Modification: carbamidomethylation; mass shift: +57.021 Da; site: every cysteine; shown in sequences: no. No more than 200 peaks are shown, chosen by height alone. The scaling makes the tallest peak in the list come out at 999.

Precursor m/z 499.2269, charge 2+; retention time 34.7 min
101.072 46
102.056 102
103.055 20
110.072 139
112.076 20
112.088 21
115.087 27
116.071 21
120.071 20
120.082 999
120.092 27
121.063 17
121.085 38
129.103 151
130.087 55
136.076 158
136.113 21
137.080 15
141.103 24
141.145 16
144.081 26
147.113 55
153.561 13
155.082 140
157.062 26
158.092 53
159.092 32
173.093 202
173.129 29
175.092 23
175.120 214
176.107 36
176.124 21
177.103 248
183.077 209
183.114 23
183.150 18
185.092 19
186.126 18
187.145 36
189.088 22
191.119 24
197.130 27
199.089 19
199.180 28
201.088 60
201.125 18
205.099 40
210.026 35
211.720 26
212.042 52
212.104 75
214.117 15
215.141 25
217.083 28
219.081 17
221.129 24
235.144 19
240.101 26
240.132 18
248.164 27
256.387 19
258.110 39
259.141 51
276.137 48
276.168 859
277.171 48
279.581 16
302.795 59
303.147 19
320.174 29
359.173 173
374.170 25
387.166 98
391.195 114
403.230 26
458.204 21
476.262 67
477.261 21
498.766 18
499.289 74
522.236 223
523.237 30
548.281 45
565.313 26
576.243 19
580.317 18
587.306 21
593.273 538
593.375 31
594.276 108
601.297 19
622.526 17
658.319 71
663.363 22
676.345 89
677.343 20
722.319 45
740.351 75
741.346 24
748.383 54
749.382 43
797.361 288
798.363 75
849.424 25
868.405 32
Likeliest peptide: EAGFAMDTR, 99%
Modified residues: none
Error: +5.8 ppm
Backbone bonds with an ion: 8 of 8
From protein: Protocadherin-19 (Pcdh19, A0A0G2K8I5)
Taxon: Rattus norvegicus
Observed mass: 996.439 Da
Residues whose order the peaks leave open: none
Annotation:
* 175.120 = y1
* 276.168 = y2
* 391.195 = y3
* 522.236 = y4
* 593.273 = y5
* 797.361 = y7
* 868.405 = y8
* 201.088 = b2
* 258.110 = b3
* 158.092 = y1-NH3
* 259.141 = y2-NH3
* 374.170 = y3-NH3
* 576.243 = y5-NH3
* 183.077 = b2-H2O
* 240.101 = b3-H2O
* 387.166 = b4-H2O
* 458.204 = b5-H2O
* 102.056 = a1
* 173.093 = a2
* 177.103 = internal GF-CO
* 189.088 = internal DT-CO
* 205.099 = internal GF
* 217.083 = internal DT
* 276.137 = internal AGF
* 112.088 = immonium R-NH3
* 120.082 = immonium F
* 121.085 = immonium F isotope
* 176.124 = y1 isotope
* 277.171 = y2 isotope
* 523.237 = y4 isotope
* 594.276 = y5 isotope
* 798.363 = y7 isotope

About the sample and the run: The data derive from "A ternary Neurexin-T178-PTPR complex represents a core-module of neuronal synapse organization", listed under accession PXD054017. Organisms in this study: Mus musculus and Rattus norvegicus. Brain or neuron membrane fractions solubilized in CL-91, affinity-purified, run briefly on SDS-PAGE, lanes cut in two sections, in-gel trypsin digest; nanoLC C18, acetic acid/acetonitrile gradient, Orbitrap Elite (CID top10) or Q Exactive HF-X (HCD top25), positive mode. Enzyme: trypsin. Fragmentation used: HCD.